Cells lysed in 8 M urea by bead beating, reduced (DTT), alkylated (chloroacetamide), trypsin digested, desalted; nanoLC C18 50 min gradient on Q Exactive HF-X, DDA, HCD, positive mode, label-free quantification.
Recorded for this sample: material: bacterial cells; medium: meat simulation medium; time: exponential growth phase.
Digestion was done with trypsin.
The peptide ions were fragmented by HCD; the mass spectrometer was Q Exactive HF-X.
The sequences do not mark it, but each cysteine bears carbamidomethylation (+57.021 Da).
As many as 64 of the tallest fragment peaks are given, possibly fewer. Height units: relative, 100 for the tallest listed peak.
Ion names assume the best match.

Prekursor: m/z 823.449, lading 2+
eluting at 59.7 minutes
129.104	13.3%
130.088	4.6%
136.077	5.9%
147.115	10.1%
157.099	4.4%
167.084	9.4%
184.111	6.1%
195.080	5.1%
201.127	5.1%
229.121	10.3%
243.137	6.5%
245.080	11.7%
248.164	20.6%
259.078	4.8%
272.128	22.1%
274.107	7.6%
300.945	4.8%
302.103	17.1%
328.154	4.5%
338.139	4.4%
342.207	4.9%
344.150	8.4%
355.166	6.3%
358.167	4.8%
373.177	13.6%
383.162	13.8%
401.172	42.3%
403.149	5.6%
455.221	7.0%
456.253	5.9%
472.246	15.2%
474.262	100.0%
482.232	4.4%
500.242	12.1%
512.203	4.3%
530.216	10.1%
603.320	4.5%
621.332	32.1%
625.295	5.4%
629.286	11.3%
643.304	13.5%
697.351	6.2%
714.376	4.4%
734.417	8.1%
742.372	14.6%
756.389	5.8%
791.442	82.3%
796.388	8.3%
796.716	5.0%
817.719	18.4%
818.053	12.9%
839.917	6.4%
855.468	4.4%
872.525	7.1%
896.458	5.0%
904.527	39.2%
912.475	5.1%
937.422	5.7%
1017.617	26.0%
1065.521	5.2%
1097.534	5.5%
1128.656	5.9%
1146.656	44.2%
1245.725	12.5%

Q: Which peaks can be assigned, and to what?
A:
- 147.12: y1 +K
- 248.16: y2 +T
- 474.26: y4 +PE
- 621.33: y5 +F
- 734.42: y6 +L
- 791.44: y7 +G
- 904.53: y8 +I
- 1017.62: y9 +L
- 1146.66: y10 +E
- 1245.73: y11 +V
- 157.10: b2 +VG
- 272.13: b3 +D
- 401.17: b4 +E
- 500.24: b5 +V
- 629.29: b6 +E
- 742.37: b7 +L
- 912.48: b9 +IG
- 130.09: y1-NH3
- 456.25: y4-H2O
- 603.32: y5-H2O
- 383.16: b4-H2O
- 482.23: b5-H2O
- 129.10: a2
- 373.18: a4
- 472.25: a5
- 714.38: a7
- 201.13: int(EV-CO)
- 229.12: int(EV)
- 243.14: int(EL)
- 245.08: int(DE)
- 302.10: int(GDE)
- 328.15: int(PET)
- 342.21: int(VEL)
- 344.15: int(DEV)
- 358.17: int(EVE)

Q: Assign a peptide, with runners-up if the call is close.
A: VGDEVELIGLFPETK (99%)

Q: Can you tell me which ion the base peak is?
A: At m/z 474.262 the ion is y4, which denotes the last 4 residues (PETK), charge 1+.

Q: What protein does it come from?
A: Elongation factor Tu (tuf, A0AAW8R7R3, Carnobacterium divergens), residues 239 to 253.

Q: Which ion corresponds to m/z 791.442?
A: m/z 791.442 is y7: the last 7 residues (GLFPETK), charge 1+.